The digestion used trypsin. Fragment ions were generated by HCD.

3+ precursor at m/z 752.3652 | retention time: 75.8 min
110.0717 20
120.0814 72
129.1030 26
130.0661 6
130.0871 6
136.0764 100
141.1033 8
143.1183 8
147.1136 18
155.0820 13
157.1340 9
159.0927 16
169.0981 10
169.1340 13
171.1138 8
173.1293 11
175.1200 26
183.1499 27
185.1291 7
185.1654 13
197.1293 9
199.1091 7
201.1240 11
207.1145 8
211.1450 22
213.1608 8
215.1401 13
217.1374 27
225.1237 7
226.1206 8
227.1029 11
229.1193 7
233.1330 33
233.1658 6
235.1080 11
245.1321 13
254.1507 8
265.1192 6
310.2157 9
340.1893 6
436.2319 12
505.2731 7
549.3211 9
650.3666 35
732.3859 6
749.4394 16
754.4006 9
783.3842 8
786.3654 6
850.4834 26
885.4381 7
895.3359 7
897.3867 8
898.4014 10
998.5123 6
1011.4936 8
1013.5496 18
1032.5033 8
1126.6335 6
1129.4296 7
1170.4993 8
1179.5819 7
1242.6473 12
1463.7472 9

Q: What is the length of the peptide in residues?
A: Its length is 18 residues.

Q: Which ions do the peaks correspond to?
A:
- y1+, 175.12
- y3+, 436.23
- y4+, 549.32
- y5+, 650.37
- y6+, 749.44
- y7+, 850.48
- y8+, 1013.55
- y9+, 1126.63
- b2+, 245.13
- a2+, 217.14
- internal AL-CO, 157.13
- internal TV-CO, 173.13
- internal AL, 185.13
- internal TL-H2O, 197.13
- internal TV, 201.12
- internal YA-CO, 207.11
- internal TL, 215.14
- internal YA, 235.11
- internal YT, 265.12
- imm F, 120.08
- imm Y, 136.08

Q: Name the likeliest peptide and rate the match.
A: MLYEDNEYALYTVTLFNR
How sure: 0.90
Alternatives: none close

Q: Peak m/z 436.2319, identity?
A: Ion: y3+. m/z: 436.2319. Corresponds to the last 3 residues (FNR), charge 1+.